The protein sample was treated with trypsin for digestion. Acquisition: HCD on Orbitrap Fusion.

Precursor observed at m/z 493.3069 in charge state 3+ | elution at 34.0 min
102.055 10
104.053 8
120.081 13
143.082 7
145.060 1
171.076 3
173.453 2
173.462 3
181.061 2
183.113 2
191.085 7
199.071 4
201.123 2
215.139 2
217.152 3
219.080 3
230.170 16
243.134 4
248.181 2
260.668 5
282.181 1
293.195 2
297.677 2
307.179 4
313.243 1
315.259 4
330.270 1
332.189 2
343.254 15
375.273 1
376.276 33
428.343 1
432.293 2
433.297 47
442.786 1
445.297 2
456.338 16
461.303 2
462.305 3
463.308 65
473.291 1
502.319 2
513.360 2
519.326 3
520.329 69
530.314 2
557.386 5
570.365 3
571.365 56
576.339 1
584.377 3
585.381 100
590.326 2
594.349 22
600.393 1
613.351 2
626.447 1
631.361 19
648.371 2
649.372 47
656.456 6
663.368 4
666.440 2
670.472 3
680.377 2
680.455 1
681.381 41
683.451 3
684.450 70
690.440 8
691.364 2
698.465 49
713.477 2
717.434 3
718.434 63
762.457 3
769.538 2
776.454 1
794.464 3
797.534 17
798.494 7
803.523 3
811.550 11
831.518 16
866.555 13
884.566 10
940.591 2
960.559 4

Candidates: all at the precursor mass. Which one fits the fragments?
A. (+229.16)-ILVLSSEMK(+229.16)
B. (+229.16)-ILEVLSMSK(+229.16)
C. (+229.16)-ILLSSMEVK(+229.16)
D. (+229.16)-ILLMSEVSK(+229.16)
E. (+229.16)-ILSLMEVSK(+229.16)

It's B: (+229.16)-ILEVLSMSK(+229.16). Matching the b and y ions to the spectrum gives 3 for A, 12 for B, 4 for C, 4 for D and 5 for E.

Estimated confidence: firm
Explained peaks:
585.381 → b3
684.450 → b4
463.308 → y2
681.381 → y4
376.276 → y1
594.349 → y3
797.534 → b5
456.338 → b2
230.170 → intact tag
343.254 → b1
866.555 → b6-H2O
102.055 → imm(E)
884.566 → b6
104.053 → imm(M)
191.085 → int SM-CO
656.456 → a4
557.386 → a3
315.259 → a1
663.368 → y4-H2O
243.134 → int LE
219.080 → int SM
794.464 → y5
201.123 → int LS
215.139 → int LE-CO
183.113 → int LS-H2O
332.189 → y4-H2O++
297.677 → y3++
666.440 → b4-H2O
445.297 → y2-H2O
769.538 → a5
776.454 → y5-H2O
576.339 → y3-H2O
428.343 → a2